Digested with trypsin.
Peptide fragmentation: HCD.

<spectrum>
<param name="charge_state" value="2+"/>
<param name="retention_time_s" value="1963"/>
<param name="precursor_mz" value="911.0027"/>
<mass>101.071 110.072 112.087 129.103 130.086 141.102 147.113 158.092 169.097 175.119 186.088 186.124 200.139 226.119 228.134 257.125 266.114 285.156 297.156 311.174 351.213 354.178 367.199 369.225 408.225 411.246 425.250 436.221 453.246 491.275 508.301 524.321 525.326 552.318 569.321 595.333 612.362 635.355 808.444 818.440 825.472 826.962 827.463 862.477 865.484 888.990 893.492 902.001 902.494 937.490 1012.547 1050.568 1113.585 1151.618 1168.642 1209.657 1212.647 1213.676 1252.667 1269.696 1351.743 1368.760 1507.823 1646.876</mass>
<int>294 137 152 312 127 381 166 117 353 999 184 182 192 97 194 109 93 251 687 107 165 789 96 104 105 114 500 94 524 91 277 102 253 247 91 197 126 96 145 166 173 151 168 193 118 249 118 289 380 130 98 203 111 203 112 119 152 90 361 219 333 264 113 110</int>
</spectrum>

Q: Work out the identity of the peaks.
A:
y1 +R	175.119
y4 +PPR	525.326
y5 +S	612.362
y7 +NV	825.472
y10 +TLE	1168.642
y11 +T	1269.696
y11++	635.355
y12 +V	1368.760
y15++ +QGV	826.962
y16++ +A	862.477
b2 +PA	169.097
b3 +Q	297.156
b4 +G	354.178
b5 +V	453.246
b6 +V	552.318
b12	1209.657
b16	1646.876
y1-NH3	158.092
y3-NH3	411.246
y4-NH3	508.301
y5-NH3	595.333
y7-NH3	808.444
y8-NH3	937.490
y9-NH3	1050.568
y10-NH3	1151.618
y11-NH3	1252.667
y12-NH3	1351.743
y14-NH3	1507.823
y15-NH3++	818.440
b5-NH3	436.221
a2	141.102
a5	425.250
a6	524.321
parent-H2O++	902.001
parent-NH3++	902.494
int. QG	186.088
int. AQG	257.125
int. QGV	285.156
int. PPR	351.213
imm(Q)	101.071
imm(R-NH3)	112.087
y15++ 13C	827.463

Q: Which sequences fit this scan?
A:
1) PAQGVVTTLENVSPPRR (very high)

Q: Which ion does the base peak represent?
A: The ion at m/z 175.119 is y1, corresponding to the last residue (R), charge 1+.